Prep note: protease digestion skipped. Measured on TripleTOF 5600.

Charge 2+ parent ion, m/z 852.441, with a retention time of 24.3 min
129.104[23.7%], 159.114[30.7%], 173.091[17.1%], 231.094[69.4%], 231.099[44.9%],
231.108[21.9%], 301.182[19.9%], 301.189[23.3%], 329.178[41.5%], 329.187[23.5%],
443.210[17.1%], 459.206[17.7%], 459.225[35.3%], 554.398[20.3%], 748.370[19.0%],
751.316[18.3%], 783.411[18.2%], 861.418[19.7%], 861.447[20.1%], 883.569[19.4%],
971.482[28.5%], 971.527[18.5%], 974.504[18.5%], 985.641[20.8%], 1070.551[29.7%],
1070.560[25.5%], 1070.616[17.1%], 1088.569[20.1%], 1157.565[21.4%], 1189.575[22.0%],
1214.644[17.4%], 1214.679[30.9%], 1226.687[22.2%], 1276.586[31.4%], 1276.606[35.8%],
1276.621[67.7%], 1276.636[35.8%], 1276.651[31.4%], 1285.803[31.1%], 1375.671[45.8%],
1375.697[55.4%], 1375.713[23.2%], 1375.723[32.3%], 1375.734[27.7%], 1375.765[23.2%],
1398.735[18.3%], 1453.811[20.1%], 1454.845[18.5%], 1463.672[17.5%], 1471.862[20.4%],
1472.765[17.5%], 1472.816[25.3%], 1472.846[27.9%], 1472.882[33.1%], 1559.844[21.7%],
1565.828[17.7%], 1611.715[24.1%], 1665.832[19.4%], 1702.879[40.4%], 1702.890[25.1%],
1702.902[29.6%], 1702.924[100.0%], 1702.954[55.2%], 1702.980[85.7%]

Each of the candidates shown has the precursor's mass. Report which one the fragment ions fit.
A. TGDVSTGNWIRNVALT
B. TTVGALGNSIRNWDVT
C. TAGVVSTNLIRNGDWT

C fits best.

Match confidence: very high
Ions assigned: 173.091 [b2], 301.189 [a4], 329.178 [b4], 861.418 [y7], 974.504 [y8], 1070.551 [y9-H2O], 1088.569 [y9], 1189.575 [y10], 1226.687 [b12], 1276.621 [y11], 1375.697 [y12], 1398.735 [b14]